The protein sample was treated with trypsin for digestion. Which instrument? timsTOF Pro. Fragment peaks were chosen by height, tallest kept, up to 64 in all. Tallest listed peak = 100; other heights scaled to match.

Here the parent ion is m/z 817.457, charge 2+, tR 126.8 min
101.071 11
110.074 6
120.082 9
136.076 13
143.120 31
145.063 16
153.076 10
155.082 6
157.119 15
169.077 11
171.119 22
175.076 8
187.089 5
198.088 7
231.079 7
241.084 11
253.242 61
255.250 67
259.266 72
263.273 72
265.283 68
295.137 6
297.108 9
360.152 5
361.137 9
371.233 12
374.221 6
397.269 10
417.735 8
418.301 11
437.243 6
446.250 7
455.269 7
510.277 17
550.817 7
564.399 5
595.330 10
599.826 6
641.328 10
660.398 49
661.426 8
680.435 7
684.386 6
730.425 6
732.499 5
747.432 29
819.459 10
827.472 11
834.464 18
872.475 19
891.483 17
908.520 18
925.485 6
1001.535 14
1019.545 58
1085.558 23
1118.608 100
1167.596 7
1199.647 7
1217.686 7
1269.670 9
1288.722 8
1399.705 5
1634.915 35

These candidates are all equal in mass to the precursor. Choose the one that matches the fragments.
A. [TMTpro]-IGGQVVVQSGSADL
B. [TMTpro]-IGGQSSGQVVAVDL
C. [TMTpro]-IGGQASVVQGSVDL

B
Compare the matched b and y ions: 2 for A, 9 for B and 3 for C.

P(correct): 99%
Matched peaks: 101.071 (immonium Q), 360.152 (GQSS internal), 418.301 (b1+), 660.398 (b4+), 747.432 (b5+), 834.464 (b6+), 891.483 (b7+), 1001.535 (b8-H2O+), 1019.545 (b8+), 1085.558 (y11-NH3+), 1118.608 (b9+), 1217.686 (b10+), 1288.722 (b11+)